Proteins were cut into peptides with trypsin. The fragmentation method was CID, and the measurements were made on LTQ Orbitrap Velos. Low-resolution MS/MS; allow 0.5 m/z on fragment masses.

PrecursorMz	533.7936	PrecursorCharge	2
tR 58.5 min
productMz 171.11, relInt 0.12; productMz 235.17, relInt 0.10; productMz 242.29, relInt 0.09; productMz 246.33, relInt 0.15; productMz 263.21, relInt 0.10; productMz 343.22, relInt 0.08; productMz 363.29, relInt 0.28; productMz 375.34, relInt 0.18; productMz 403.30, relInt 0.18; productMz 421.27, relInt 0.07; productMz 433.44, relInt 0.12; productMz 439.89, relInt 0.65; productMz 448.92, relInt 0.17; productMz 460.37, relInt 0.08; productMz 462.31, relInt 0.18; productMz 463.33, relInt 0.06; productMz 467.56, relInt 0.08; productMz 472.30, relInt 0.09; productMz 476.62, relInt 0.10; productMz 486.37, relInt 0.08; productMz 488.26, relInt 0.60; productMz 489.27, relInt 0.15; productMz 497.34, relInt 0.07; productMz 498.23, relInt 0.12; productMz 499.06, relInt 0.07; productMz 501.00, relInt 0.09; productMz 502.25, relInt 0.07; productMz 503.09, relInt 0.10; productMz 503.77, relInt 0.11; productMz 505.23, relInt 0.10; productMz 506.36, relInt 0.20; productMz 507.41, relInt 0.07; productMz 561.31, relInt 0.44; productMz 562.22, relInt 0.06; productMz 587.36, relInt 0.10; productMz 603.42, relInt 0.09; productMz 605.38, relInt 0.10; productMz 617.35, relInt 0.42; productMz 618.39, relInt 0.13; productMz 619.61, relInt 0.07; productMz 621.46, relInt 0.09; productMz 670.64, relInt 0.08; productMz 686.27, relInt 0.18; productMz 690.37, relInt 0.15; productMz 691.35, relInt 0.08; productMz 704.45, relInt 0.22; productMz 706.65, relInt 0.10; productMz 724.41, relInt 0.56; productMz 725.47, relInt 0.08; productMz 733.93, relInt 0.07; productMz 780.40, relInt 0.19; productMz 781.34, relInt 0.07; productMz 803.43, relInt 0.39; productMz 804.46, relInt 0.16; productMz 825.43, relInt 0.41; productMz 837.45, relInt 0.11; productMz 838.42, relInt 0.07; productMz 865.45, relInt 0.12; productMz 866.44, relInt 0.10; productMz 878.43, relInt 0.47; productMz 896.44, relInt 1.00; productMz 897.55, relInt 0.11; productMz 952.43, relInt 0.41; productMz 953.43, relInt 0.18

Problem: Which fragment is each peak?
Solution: 363.29 (y3), 462.31 (y4), 561.31 (y5), 724.41 (y6), 825.43 (y7), 896.44 (y8), 448.92 (y8++), 171.11 (b2), 242.29 (b3), 343.22 (b4), 506.36 (b5), 605.38 (b6), 704.45 (b7), 439.89 (y8-H2O++), 488.26 (b5-H2O), 587.36 (b6-H2O), 463.33 (y4 iso1), 489.27 (b5-H2O iso1), 507.41 (b5 iso1), 562.22 (y5 iso1), 725.47 (y6 iso1), 897.55 (y8 iso1)

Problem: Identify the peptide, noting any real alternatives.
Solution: GIATYVVSEK - confident

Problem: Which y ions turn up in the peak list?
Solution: y3, y4, y5, y6, y7 and y8.

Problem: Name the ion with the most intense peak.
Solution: It is y8 at m/z 896.44: the last 8 residues (ATYVVSEK), charge 1+.

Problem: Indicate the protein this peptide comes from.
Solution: Aminopeptidase (CG5839, Q8SWX4), residues 870 to 879.